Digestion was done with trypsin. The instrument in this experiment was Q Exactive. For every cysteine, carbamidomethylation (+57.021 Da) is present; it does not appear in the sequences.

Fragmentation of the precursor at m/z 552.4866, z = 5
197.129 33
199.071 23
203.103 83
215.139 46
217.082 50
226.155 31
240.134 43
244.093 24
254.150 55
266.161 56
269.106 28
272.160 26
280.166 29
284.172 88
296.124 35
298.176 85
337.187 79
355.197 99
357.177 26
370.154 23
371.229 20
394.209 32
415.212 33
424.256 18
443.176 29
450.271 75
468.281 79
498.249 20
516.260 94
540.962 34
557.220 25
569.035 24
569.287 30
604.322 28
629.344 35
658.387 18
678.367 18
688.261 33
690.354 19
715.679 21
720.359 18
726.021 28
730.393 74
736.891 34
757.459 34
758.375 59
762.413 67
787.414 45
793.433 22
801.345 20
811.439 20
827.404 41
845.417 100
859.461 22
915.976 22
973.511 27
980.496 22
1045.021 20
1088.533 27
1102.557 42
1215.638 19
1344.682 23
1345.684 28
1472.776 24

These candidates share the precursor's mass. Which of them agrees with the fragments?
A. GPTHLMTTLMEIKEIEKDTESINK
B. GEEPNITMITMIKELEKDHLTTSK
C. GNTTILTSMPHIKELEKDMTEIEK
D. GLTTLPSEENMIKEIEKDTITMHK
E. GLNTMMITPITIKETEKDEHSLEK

Best fit: D
Series b and y, matched ions: 0 for A, 0 for B, 3 for C, 20 for D and 0 for E.

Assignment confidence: 99%
Explained peaks: 284.172 y2, 415.212 y3, 516.260 y4, 629.344 y5, 730.393 y6, 845.417 y7, 973.511 y8, 1102.557 y9, 1215.638 y10, 1344.682 y11, 1472.776 y12, 736.891 y12^2, 793.433 y13^2, 915.976 y15^2, 980.496 y16^2, 1045.021 y17^2, 1088.533 y18^2, 726.021 y18^3, 758.375 y19^3, 272.160 b3, 266.161 y2-H2O, 498.249 y4-H2O, 827.404 y7-H2O, 254.150 b3-H2O, 355.197 b4-H2O, 468.281 b5-H2O, 690.354 prec^4, 197.129 int(LT-H2O), 199.071 int(SE-H2O), 203.103 int(TT), 215.139 int(LT), 217.082 int(SE), 244.093 int(EN), 269.106 int(MH), 280.166 int(LPS-H2O), 298.176 int(LPS), 370.154 int(TMH), 371.229 int(IKE), 443.176 int(PSEE), 557.220 int(PSEEN), 688.261 int(PSEENM), 1345.684 y11 isotope